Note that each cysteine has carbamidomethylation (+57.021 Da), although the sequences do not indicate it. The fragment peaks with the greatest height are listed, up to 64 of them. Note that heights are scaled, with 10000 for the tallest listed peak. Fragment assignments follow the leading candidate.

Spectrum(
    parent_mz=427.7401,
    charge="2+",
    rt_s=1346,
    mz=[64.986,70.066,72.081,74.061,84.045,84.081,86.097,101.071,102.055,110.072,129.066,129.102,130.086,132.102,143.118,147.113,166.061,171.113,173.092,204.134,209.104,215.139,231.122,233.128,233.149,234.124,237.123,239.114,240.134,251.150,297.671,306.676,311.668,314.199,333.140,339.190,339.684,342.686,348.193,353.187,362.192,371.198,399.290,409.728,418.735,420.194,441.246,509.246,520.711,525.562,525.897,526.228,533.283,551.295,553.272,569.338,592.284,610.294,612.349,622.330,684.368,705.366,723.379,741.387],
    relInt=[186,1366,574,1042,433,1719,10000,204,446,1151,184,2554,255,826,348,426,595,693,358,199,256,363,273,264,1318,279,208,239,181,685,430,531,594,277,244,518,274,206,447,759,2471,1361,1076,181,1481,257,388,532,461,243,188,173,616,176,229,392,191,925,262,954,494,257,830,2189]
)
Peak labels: [(74.061, "imm T"), (84.081, "imm K-NH3"), (86.097, "imm L/I"), (110.072, "imm H"), (132.102, "y1"), (143.118, "a2"), (171.113, "b2"), (173.092, "int AT"), (209.104, "int HA"), (215.139, "y2-H2O"), (233.149, "y2"), (311.668, "b6(2+)"), (342.686, "y6(2+)"), (353.187, "b7-H2O(2+)"), (362.192, "b7(2+)"), (371.198, "y7(2+)"), (418.735, "parent-H2O(2+)"), (441.246, "y4"), (533.283, "b5-H2O"), (551.295, "b5"), (569.338, "y5"), (622.330, "b6"), (684.368, "y6"), (705.366, "b7-H2O"), (723.379, "b7"), (741.387, "y7")]
Best candidate: LGDKHATL
Confidence in the match: very strong, 99%
Competing matches: n/a
Mods: none
Calculated monoisotopic mass: 853.4658 Da
Precursor error: -0.1 ppm
Intensity explained: 65%
Backbone bonds with an ion: 7 of 7
Neutral mass: 853.466 Da
Termini: one end was not made by the enzyme
Residues the ladder does not order: none

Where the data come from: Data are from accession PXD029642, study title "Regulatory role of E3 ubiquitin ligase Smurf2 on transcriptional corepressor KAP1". The sample material stems from Homo sapiens. Recorded for this sample: strain: HEK293T; material: cells; genotype: FLAG-KAP1 overexpression. Cleaved with trypsin. The mass spectrometer used was Q Exactive, with HCD as the fragmentation method.